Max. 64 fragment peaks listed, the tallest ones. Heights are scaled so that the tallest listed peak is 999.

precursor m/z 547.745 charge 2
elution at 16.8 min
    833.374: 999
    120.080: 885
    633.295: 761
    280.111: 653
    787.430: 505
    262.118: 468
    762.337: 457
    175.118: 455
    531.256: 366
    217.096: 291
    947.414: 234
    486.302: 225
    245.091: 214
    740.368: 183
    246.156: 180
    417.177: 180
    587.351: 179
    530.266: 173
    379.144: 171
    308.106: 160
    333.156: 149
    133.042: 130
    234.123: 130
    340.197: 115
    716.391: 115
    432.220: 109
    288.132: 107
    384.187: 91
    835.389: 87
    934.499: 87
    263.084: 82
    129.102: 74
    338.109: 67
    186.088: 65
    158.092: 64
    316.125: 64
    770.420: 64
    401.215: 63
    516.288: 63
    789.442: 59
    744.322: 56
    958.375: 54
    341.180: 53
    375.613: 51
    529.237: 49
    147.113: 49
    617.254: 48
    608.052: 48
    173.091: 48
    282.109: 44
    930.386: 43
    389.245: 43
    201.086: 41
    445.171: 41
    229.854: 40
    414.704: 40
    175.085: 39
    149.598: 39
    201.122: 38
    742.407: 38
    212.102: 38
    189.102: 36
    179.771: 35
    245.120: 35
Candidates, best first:
#1 FNAESNGEAR (prob. 99%)
PTMs: none; Molecular formula: C44H67N15O18; Share of listed intensity explained: 52%; Backbone bonds with an ion: 7 of 9; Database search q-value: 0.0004; Residues whose order the peaks leave open: S5-N6, G7-E8
Peak annotations:
y8: 833.374
immonium F: 120.080
y6: 633.295
b2: 262.118
y7: 762.337
y1: 175.118
y9: 947.414
b2-17: 245.091
y2: 246.156
b3: 333.156
a2: 234.123
y4: 432.220
internal NA: 186.088
y1-17: 158.092
y7-18: 744.322
y5-17: 529.237
internal AE-28: 173.091
y9-17: 930.386
internal AE: 201.086
b4-17: 445.171
Further peaks fit a co-eluting peptide: C(cam)FAETPNKK (2+, m/z 547.77): y1 147.113, b2 308.106, b3 379.144, y4 486.302, y5 587.351, y6 716.391, y7 787.430, y8 934.499

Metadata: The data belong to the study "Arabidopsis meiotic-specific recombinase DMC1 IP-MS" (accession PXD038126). Source species: Arabidopsis thaliana. Sample conditions: treatment: anti-FLAG immunoprecipitation. Proteins were subjected to digestion with trypsin. The instrument in this experiment was Orbitrap Fusion Lumos; ions were fragmented by HCD.